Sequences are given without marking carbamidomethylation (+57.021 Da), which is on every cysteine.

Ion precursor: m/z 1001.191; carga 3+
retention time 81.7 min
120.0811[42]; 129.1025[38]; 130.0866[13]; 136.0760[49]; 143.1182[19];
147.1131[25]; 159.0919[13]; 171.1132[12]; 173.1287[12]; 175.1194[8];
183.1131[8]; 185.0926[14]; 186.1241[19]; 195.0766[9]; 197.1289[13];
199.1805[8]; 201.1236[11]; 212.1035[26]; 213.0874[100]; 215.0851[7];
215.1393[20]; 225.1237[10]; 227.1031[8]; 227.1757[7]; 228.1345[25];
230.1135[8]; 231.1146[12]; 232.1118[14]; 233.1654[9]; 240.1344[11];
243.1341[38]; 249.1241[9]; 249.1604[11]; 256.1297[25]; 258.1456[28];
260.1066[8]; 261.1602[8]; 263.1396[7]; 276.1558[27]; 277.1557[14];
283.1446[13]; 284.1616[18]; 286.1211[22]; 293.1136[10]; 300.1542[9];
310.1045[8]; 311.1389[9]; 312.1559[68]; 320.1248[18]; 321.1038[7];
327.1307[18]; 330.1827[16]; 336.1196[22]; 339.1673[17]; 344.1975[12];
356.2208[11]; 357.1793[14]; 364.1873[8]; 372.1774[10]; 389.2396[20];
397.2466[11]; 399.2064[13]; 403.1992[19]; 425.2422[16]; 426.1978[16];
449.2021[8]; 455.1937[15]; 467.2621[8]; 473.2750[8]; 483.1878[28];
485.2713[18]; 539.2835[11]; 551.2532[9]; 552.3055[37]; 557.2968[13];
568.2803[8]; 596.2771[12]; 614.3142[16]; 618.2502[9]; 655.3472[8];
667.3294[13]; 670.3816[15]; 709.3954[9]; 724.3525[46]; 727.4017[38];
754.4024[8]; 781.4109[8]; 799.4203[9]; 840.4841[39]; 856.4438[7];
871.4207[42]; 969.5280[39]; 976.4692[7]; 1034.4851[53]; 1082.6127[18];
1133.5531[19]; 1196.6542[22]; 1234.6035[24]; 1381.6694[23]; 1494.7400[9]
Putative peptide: GIGKEELIELNPDVIFTVYFGDYIEK (confident, 99%)
PTMs: none
Theoretical neutral mass: 3000.5372 Da
Intensity explained: 77%
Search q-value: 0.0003
Species: Treponema denticola
Measured neutral mass: 3000.551 Da
Ion assignments: immonium F (120.0811), y1-H2O (129.1025), y1-NH3 (130.0866), immonium Y (136.0760), a2 (143.1182), y1 (147.1131), b2 (171.1132), internal-TV-CO (173.1287), internal-TV-H2O (183.1131), internal-PD-CO (185.0926), internal-GK (186.1241), internal-LI-CO (199.1805), internal-TV (201.1236), internal-NP (212.1035), internal-PD (213.0874), internal-EL-CO (215.1393), internal-EL-H2O (225.1237), internal-LI (227.1757), b3 (228.1345), internal-FT-H2O (231.1146), internal-IF-CO (233.1654), internal-EL (243.1341), internal-FT (249.1241), internal-YI-CO (249.1604), y2-H2O (258.1456), internal-IF (261.1602), internal-VY (263.1396), y2 (276.1558), internal-YI (277.1557), internal-YF-CO (283.1446), internal-YF (311.1389), internal-PDV (312.1559), internal-FGD (320.1248), internal-NPD (327.1307), internal-GDY (336.1196), internal-ELN-H2O (339.1673), internal-ELI (356.2208), internal-ELN (357.1793), internal-TVY (364.1873), internal-EEL (372.1774), y3 (389.2396), internal-PDVI (425.2422), internal-NPDV (426.1978), internal-GDYI (449.2021), b5-H2O (467.2621), internal-YFGD (483.1878), b5 (485.2713), y4 (552.3055), b6 (614.3142), y5 (667.3294), b7-H2O (709.3954), y6 (724.3525), b7 (727.4017), b14(2+) (754.4024), b8 (840.4841), y7 (871.4207), b9 (969.5280), y8 (1034.4851), b10 (1082.6127), y9 (1133.5531), b11 (1196.6542), y10 (1234.6035), y11 (1381.6694)

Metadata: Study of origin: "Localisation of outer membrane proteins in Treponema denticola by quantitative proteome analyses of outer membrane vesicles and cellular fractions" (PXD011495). Origin (species): Treponema denticola ATCC 35405. Sample details: strain: ATCC 35405. The proteins underwent trypsin digestion. Instrument: Q Exactive (fragmentation by HCD).